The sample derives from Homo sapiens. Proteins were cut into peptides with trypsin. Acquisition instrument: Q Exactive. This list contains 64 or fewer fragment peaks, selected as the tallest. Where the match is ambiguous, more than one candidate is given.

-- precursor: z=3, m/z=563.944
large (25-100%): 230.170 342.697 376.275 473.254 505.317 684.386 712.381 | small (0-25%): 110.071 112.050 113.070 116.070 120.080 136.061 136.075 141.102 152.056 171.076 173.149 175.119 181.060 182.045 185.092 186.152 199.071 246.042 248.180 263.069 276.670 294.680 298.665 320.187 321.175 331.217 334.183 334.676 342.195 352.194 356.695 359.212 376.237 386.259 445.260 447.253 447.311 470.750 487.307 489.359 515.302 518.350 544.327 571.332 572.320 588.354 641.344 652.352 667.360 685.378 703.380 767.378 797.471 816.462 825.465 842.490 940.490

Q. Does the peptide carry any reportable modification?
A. Yes - a TMT 6/10/11-plex tag on the N-terminus, phosphorylation on S4, oxidation on M8 and a TMT 6/10/11-plex tag on K10.

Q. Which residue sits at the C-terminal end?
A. The residue is lysine (K).

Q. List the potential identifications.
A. (tmt)-ENVS(ph)ALDM(ox)EK(tmt) (near certain, 99%)

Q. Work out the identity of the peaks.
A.
ion	m/z
whole tag	230.170
a1+	331.217
b1+	359.212
y1+	376.275
a2+	445.260
b2+	473.254
y2-H2O+	487.307
y2+	505.317
a3+	544.327
b3+	572.320
y3-CH4SO+	588.354
b4-H3PO4+	641.344
y3+	652.352
y4-CH4SO+	703.380
b5-H3PO4+	712.381
y4+	767.378
y5-CH4SO+	816.462
b6-H3PO4+	825.465
b7-H3PO4+	940.490

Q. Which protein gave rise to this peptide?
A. Pinin (PNN, Q9H307), residues 447 to 456.

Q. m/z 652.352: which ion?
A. The m/z 652.352 peak is y3+, meaning the last 3 residues (MEK), charge 1+.

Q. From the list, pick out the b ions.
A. b1, b2 and b3.

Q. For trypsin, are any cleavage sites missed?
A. Count: 0.